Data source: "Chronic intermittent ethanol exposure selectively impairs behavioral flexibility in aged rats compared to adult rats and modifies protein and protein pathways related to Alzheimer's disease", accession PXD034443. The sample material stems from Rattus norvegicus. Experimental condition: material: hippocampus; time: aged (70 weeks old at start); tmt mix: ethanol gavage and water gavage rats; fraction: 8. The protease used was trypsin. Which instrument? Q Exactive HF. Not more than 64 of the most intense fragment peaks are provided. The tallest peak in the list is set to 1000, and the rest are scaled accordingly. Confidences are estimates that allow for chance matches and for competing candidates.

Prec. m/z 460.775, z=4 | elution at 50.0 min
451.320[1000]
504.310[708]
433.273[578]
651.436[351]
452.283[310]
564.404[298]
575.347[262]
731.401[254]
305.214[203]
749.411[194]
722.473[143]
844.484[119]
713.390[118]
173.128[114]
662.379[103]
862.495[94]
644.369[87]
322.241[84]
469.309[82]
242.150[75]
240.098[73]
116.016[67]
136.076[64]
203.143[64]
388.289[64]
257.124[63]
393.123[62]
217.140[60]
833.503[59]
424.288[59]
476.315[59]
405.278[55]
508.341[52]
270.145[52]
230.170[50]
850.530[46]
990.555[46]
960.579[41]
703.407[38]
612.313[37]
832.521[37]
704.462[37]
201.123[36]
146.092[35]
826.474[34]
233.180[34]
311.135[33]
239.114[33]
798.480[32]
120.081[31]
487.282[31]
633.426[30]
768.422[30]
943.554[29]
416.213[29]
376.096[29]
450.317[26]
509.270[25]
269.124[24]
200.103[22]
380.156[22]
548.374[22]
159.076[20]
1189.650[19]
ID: (tmtpro)-QAASSLQQASLK(tmtpro)
Match confidence: very strong
Calculated monoisotopic mass: 1839.0711 Da
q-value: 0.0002
Stretches of unproven order: none
Peak assignments: 451.320 (y1), 564.404 (y2), 651.436 (y3), 722.473 (y4), 850.530 (y5), 433.273 (b1), 504.310 (b2), 575.347 (b3), 662.379 (b4), 749.411 (b5), 862.495 (b6), 990.555 (b7), 1189.650 (b9), 633.426 (y3-H2O), 704.462 (y4-H2O), 832.521 (y5-H2O), 833.503 (y5-NH3), 960.579 (y6-H2O), 487.282 (b2-NH3), 644.369 (b4-H2O), 731.401 (b5-H2O), 844.484 (b6-H2O), 405.278 (a1), 476.315 (a2), 159.076 (internal-AS), 173.128 (internal-SL-CO), 200.103 (internal-QA), 201.123 (internal-SL), 242.150 (internal-LQ), 257.124 (internal-QQ), 416.213 (internal-SSLQ), 305.214 (intact tag)